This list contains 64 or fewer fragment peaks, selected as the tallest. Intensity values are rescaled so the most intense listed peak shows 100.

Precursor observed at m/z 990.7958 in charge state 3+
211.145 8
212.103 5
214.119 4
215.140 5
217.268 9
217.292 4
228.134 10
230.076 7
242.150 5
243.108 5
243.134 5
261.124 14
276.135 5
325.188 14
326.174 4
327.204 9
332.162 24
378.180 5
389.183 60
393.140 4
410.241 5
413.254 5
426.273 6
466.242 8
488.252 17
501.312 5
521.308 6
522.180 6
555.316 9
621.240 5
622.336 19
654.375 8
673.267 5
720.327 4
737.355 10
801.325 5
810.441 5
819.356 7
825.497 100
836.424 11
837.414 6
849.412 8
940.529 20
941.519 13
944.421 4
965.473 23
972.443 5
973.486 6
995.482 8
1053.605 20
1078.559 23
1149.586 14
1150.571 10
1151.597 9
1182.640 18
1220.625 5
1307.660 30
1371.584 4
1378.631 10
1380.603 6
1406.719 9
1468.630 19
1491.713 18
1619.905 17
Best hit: DNYEVSC(cam)PELDELVSAALEVDGVFGSR
Match probability: 99%
Formula: C127H196N32O48S; Calculated mass: 2969.3600 Da; Precursor error: +1.9 ppm; Share of listed intensity explained: 24%; Protein match: Galactokinase (galk1, Q5XJU9); Location: 317-343; Protein's organism: Danio rerio; Observed mass: 2969.366 Da
Explained peaks:
mz,ion
230.076,b2
393.140,b3
466.242,y4
522.180,b4
621.240,b5
622.336,y6
720.327,y7-NH3
737.355,y7
836.424,y8
965.473,y9
1078.559,y10
1149.586,y11
1220.625,y12
1307.660,y13
1406.719,y14

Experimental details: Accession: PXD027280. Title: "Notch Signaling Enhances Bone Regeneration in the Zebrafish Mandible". The origin of the sample is Danio rerio. Sample details: material: regenerating mandible tissue. Proteins were digested with trypsin. MS used: Q Exactive HF. Processing: isotope clusters collapsed and converted to charge 1; other peaks left as measured.